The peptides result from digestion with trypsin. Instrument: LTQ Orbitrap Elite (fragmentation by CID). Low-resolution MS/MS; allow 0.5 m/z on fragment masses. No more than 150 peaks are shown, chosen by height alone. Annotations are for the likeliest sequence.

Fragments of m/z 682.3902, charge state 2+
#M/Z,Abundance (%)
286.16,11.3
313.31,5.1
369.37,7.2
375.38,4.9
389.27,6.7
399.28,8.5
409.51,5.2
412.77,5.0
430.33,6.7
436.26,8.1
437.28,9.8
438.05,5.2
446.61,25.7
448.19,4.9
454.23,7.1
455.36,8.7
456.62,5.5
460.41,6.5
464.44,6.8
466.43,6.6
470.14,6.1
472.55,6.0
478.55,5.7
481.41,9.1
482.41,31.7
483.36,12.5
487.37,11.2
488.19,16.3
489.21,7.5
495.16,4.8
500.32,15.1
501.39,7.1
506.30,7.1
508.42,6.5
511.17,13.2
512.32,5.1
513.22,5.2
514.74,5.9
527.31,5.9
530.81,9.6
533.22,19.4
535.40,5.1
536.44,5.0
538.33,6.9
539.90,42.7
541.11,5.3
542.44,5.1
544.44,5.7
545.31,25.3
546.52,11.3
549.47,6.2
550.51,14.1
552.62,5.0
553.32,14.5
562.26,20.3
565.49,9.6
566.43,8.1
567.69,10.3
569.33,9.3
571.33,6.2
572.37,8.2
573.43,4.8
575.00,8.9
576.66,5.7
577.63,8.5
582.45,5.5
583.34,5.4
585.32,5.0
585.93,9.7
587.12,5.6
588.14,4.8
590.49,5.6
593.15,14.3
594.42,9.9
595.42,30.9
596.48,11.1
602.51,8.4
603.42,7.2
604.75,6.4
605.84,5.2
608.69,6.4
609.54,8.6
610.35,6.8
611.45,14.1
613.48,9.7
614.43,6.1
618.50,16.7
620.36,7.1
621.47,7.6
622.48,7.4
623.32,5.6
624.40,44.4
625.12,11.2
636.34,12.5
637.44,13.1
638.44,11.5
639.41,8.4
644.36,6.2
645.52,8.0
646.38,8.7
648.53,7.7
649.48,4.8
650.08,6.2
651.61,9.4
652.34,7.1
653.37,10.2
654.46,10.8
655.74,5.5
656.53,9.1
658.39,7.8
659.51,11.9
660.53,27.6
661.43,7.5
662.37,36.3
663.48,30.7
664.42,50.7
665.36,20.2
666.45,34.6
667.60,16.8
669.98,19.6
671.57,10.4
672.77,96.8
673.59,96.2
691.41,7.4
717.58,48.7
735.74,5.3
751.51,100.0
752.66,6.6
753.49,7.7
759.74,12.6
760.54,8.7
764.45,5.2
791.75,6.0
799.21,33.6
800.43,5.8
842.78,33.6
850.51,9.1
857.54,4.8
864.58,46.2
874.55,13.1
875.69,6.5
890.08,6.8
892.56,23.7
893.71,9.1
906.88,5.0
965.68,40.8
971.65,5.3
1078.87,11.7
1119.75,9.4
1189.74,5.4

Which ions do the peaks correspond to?
751.51 (y7), 864.58 (y8), 539.90 (y10^2), 965.68 (y9), 666.45 (b7-18), 482.41 (b5-18), 595.42 (b6-18 or b12^2), 667.60 (b7-18 M+1), 500.32 (b5), 483.36 (b5-18 M+1), 1078.87 (y10), 286.16 (b3), 625.12 (y12^2), 613.48 (b6), 399.28 (b4), 389.27 (y3), 752.66 (y7 M+1), 1189.74 (b12)

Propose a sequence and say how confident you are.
{"DGILTIAPHGTLR": "firm, 99%"}